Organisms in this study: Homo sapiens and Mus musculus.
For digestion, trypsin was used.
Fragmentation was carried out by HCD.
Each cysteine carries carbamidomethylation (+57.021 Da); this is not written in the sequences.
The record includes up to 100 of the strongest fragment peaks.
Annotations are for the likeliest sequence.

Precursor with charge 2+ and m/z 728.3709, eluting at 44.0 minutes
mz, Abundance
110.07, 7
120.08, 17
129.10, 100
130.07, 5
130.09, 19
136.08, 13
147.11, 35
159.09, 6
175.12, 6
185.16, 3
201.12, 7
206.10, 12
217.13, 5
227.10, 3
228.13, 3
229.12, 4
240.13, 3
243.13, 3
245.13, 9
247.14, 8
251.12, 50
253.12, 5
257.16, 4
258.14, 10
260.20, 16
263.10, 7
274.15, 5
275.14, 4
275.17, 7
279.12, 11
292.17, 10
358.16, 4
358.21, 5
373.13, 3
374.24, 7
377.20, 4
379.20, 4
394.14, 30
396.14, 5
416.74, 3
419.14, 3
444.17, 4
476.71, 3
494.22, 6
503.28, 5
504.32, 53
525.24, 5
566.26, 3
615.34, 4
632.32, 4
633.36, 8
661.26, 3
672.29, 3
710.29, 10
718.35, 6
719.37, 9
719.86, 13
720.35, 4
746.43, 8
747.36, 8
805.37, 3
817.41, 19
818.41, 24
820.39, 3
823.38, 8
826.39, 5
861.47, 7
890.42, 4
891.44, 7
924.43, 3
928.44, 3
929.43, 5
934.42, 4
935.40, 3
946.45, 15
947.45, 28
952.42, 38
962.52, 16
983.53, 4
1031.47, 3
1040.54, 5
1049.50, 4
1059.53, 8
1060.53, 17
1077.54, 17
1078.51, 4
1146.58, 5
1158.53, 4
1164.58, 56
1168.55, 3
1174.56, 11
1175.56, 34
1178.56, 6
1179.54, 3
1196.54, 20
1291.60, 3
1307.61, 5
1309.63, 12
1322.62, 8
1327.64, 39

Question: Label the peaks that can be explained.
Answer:
129.10 y1-H2O
1164.58 y10
504.32 y4
1327.64 y11
952.42 b8
147.11 y1
1196.54 b10
130.09 y1-NH3
120.08 Imm-F
1077.54 y9
260.20 y2
962.52 y8
719.86 precursor-NH3++
136.08 Imm-Y
1309.63 b11
292.17 b2
245.13 int PF
719.37 precursor-H2O++
1059.53 y9-H2O
633.36 y5
823.38 b7
201.12 int DI-CO
861.47 y7
494.22 b4
358.21 int PFL
274.15 b2-H2O
525.24 b9++
217.13 int PF-CO
229.12 int DI
934.42 b8-H2O
358.16 int DIE
275.14 b2-NH3
379.20 b3
1168.55 a10
243.13 int IE
924.43 a8
935.40 b8-NH3
805.37 b7-H2O
476.71 b8++
227.10 int EP
1031.47 b9-H2O
419.14 int SDTD

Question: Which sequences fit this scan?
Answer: KYSDTDIEPFLK
P(correct): 0.99
Probably mixed in: MFDLEANEEVQK (2+, m/z 726.84): y2 275.17, b2 279.12, y3 374.24, b3 394.14, y4 503.28, y5 632.32, y7 817.41, y8 946.45, y10 1174.56